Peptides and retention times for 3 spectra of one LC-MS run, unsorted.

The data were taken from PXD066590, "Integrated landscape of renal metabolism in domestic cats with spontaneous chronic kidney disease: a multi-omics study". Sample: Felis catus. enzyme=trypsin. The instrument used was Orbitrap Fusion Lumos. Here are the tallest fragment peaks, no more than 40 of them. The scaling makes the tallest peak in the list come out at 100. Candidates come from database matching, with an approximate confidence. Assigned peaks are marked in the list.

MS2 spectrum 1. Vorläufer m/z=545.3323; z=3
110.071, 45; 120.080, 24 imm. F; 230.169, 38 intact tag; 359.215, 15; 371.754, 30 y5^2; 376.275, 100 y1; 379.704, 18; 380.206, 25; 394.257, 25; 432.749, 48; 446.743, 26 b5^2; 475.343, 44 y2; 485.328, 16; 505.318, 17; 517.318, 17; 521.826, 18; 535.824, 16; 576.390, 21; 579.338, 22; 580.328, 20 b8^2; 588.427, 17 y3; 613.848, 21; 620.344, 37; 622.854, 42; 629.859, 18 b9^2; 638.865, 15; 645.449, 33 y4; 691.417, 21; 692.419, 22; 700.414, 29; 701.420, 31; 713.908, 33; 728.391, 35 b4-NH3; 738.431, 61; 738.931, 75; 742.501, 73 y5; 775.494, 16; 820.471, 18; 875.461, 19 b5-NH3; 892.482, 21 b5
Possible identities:
1. (tmt)-DRPFFPGLVK(tmt) (prob. 0.99)
Recorded at 104.4 min

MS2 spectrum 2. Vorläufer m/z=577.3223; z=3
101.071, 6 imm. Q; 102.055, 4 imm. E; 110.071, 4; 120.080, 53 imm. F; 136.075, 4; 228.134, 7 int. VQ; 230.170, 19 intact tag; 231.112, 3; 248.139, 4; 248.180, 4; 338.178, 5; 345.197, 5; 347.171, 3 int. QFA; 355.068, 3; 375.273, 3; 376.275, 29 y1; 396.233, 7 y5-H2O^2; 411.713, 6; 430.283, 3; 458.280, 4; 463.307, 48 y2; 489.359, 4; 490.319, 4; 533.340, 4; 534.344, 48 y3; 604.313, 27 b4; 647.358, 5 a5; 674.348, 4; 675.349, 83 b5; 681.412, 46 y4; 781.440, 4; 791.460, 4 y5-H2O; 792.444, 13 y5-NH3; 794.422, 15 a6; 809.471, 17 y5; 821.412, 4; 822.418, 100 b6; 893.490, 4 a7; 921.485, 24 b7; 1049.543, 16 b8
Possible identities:
1. (tmt)-STGEAFVQFASK(tmt) (prob. 0.99)
Recorded at 108.9 min

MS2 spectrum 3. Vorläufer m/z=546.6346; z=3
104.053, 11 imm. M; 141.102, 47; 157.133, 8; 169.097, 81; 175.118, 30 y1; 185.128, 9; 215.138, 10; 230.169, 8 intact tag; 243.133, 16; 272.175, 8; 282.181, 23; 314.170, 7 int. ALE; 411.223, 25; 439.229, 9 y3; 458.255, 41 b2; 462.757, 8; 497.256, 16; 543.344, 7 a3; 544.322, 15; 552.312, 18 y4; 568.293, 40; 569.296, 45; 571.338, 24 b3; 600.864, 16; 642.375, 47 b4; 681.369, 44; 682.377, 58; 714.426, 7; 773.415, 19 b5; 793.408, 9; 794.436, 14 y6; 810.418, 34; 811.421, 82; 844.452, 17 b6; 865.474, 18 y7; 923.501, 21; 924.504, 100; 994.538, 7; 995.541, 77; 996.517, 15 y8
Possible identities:
1. (tmt)-NNIAMALELTYR (prob. 0.99)
Recorded at 131.1 min